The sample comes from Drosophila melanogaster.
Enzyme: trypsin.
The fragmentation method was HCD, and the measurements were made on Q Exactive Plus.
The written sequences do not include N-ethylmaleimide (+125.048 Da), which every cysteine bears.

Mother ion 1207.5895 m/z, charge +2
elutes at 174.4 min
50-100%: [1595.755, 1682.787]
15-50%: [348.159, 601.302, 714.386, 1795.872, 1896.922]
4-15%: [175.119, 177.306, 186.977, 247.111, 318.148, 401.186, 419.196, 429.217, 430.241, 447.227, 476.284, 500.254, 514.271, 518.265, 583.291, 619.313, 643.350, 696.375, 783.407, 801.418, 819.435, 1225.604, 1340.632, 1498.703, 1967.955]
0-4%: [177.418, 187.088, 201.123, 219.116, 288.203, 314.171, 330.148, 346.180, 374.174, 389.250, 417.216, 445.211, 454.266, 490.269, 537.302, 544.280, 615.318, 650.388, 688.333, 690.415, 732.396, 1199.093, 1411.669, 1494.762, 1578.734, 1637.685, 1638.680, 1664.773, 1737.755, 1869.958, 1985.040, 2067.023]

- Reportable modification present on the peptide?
  Reportable modification: yes; oxidation on M3.

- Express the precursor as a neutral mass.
  2413.164 Da, found by subtracting 1.00728 from the m/z and multiplying the difference by 2.

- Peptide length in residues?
  22 residues in total.

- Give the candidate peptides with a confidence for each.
  TVM(+15.99)VATISPSADNYEETLSTLR (99%)

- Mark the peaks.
  y1 = 175.119, b2 = 201.123, VM(+15.99)-CO internal = 219.116, VM(+15.99) internal = 247.111, y2 = 288.203, M(+15.99)VA internal = 318.148, b3-H2O = 330.148, VM(+15.99)V internal = 346.180, b3 = 348.159, y3 = 389.250, VM(+15.99)VA internal = 417.216, M(+15.99)VAT internal = 419.196, b4-H2O = 429.217, b4 = 447.227, b5-CH4SO = 454.266, y4 = 476.284, a5 = 490.269, b5-H2O = 500.254, b5 = 518.265, b6-H2O = 601.302, b6 = 619.313, y6 = 690.415, b7-H2O = 714.386, b7 = 732.396, b8-H2O = 801.418, b8 = 819.435, y10 = 1225.604, y11 = 1340.632, y12 = 1411.669, y13 = 1498.703, y14-NH3 = 1578.734, y15-H2O = 1664.773, y15 = 1682.787, y16 = 1795.872, y17 = 1896.922, y18 = 1967.955, y19 = 2067.023

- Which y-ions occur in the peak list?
  y1, y2, y3, y4, y6, y10, y11, y12, y13, y15, y16, y17, y18 and y19.

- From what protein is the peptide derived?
  Kinesin heavy chain 73, isoform E (Khc-73, A0A0B4KFR5), residues 323 to 344; the same sequence is also encoded elsewhere (other genes: 1).

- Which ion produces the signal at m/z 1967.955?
  The ion at m/z 1967.955 is y18, corresponding to the last 18 residues (ATISPSADNYEETLSTLR), charge 1+.